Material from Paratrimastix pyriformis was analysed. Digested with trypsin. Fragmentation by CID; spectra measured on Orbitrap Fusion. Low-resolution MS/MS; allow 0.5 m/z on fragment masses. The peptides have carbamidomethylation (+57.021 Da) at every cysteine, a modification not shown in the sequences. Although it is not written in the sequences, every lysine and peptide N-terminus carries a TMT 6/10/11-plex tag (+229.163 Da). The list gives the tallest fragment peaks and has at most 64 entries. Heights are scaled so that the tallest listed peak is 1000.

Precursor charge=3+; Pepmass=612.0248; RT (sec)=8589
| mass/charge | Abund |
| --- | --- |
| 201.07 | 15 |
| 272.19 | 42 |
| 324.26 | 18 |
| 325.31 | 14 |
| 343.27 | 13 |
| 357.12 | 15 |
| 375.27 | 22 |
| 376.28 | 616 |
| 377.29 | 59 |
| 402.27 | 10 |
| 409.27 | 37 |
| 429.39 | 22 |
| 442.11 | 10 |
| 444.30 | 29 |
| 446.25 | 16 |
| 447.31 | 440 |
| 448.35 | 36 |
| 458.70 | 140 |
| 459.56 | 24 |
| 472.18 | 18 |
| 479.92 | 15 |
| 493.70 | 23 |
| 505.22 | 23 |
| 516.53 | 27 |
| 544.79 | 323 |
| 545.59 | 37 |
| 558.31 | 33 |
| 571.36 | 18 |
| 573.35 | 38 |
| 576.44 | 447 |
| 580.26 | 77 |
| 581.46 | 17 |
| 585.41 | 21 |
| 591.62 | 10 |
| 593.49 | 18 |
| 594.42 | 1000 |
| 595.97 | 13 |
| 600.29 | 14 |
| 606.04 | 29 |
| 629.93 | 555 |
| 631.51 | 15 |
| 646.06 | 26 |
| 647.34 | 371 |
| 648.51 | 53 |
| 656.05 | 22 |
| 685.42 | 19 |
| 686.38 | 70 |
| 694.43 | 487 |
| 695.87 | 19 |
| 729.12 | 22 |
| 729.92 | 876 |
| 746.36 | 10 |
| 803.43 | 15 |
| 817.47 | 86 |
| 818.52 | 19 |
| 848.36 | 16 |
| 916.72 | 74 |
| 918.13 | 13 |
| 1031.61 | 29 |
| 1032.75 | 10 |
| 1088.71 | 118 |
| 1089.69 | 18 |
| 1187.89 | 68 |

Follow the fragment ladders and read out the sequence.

Precursor: m/z 612.0248; charge: 3+; neutral mass: 1833.053 Da.

y ladder, read from the C-terminal end, beginning with water plus a proton (19.018):
y1 376.28: +357.26 = K(+229.16)
y2 447.31: +71.03 = A
y3 576.44: +129.13 = E
y4 647.34: +70.90 = A
Going from the last y ion to the whole peptide (MH+): 1186.72 = a gap of unknown composition

Here is the b series, read from the N-terminus and starting from a proton (1.007):
b? 573.35: +572.34 = a gap of unknown composition
b? 686.38: +113.03 = L/I
b? 817.47: +131.09 = M
b? 916.72: +99.25 = V
b? 1031.61: +114.89 = D
b? 1088.71: +57.10 = G
b? 1187.89: +99.18 = V

Combined: [572.34]LMVDGVAEAK. These steps give only the mass of each gap. Leu and Ile weigh the same, so both are written L.

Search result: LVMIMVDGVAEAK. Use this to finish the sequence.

[+229.1629]-LVM accounts for the 572.34 gap (calc. 572.356).
Whole peptide: calculated 1833.051 Da, measured 1833.053.

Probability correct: 99%
Peaks accounted for: 376.28 (y1) | 377.29 (y1+i) | 429.39 (y2-18) | 447.31 (y2) | 448.35 (y2+i) | 458.70 (b6^2) | 516.53 (b7^2) | 544.79 (b8^2) | 558.31 (y3-18) | 573.35 (b3) | 576.44 (y3) | 585.41 (b9-18^2) | 594.42 (b9^2) | 606.04 (p-18^3) | 629.93 (b10^2) | 647.34 (y4) | 648.51 (y4+i) | 686.38 (b4) | 694.43 (b11^2) | 729.92 (b12^2) | 817.47 (b5) | 818.52 (b5+i) | 916.72 (b6) | 1031.61 (b7) | 1032.75 (b7+i) | 1088.71 (b8) | 1089.69 (b8+i) | 1187.89 (b9)